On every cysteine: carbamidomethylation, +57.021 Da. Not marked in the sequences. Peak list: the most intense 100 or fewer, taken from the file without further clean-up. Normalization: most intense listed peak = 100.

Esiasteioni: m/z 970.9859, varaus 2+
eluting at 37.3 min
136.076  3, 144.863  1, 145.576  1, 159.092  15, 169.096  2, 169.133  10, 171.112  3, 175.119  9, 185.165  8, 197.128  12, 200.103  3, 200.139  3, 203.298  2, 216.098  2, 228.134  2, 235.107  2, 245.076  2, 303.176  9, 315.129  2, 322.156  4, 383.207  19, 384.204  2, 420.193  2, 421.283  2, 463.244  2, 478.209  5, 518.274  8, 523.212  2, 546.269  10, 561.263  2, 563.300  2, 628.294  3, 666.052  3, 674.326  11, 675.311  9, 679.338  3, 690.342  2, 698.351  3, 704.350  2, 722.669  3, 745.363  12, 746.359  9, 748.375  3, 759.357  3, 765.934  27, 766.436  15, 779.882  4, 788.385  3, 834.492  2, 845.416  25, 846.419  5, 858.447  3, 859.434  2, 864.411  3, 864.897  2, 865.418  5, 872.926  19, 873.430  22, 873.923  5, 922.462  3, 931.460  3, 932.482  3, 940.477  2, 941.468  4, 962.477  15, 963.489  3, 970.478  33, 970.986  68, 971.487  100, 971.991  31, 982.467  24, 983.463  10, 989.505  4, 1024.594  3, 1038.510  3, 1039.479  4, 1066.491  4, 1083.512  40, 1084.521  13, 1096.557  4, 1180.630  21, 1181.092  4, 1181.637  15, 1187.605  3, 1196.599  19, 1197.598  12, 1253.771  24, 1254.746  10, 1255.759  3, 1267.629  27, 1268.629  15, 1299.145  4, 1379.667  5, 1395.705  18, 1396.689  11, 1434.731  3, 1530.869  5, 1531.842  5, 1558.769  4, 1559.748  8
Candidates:
  PVWYQALTHGLNEEQR, 99%
Mods: none
Calculated monoisotopic mass: 1939.9541 Da
Error: +1.6 ppm
Bond coverage: 14 of 15
Protein: Importin-7 (IPO7, O95373)
Order taken from the database: none
Peaks accounted for: 136.076 = immonium Y; 159.092 = immonium W; 169.133 = a2; 171.112 = internal-GL; 175.119 = y1; 197.128 = b2; 200.103 = internal-QA; 200.139 = internal-LN-CO; 228.134 = internal-LN; 303.176 = y2; 383.207 = b3; 478.209 = internal-WYQ; 518.274 = a4; 546.269 = b4; 561.263 = y4; 674.326 = b5; 675.311 = y5; 698.351 = y12(2+); 745.363 = b6; 746.359 = b6 13C; 779.882 = y13(2+); 788.385 = y6; 845.416 = y7; 846.419 = y7 13C; 858.447 = b7; 864.411 = y14-NH3(2+); 872.926 = y14(2+); 873.430 = y14(2+) 13C; 922.462 = y15(2+); 962.477 = precursor-NH3(2+); 970.986 = precursor(2+); 971.487 = precursor(2+) 13C; 971.991 = precursor(2+) 13C2; 982.467 = y8; 983.463 = y8 13C; 1066.491 = y9-NH3; 1083.512 = y9; 1084.521 = y9 13C; 1096.557 = b9; 1196.599 = y10; 1197.598 = y10 13C; 1267.629 = y11; 1268.629 = y11 13C; 1395.705 = y12; 1558.769 = y13

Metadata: Sampled organism(s): Homo sapiens. The sample: run type: fraction series; strain: Hep3B; material: cells; health: hepatocellular carcinoma; method: Q Exactive, data-dependent LC-MS/MS; fraction: fraction 15. The peptide ions were fragmented by HCD.